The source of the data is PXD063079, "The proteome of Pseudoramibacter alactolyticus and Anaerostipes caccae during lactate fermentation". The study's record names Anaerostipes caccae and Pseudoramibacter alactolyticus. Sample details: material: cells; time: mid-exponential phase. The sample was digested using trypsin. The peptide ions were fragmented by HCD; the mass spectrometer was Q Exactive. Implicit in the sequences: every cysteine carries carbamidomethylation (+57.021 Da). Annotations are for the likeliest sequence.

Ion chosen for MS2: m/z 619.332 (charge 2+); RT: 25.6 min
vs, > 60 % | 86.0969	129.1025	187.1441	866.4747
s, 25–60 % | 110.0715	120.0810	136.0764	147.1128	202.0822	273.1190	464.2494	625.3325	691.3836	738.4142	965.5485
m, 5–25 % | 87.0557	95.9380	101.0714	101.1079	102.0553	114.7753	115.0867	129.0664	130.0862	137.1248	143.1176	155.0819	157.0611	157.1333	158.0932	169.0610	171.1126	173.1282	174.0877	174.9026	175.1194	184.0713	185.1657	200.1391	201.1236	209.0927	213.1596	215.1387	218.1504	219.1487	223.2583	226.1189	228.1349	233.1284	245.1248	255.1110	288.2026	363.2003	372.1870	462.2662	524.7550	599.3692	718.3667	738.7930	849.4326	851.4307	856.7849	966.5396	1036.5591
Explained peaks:
L/I immonium 86.0969
y7 866.4747
b2 202.0822
y6 738.4142
y5 625.3325
y8 965.5485
b3 273.1190
Y immonium 136.0764
Q immonium 101.0714
internal AV-CO 143.1176
y1 175.1194
a2 174.0877
y3 363.2003
a1 87.0557
internal VQ 228.1349
internal VQ-CO 200.1391
b2-H2O 184.0713
b3-H2O 255.1110
a3 245.1248
internal VT 201.1236
b4 372.1870
y4 462.2662
internal VT-CO 173.1282
y1-NH3 158.0932
internal AV 171.1126
Ranking:
  NSAVQIYVTSR, very high
Intensity explained: 49%
Bond coverage: 8 of 10
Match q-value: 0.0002
Observed mass: 1236.649 Da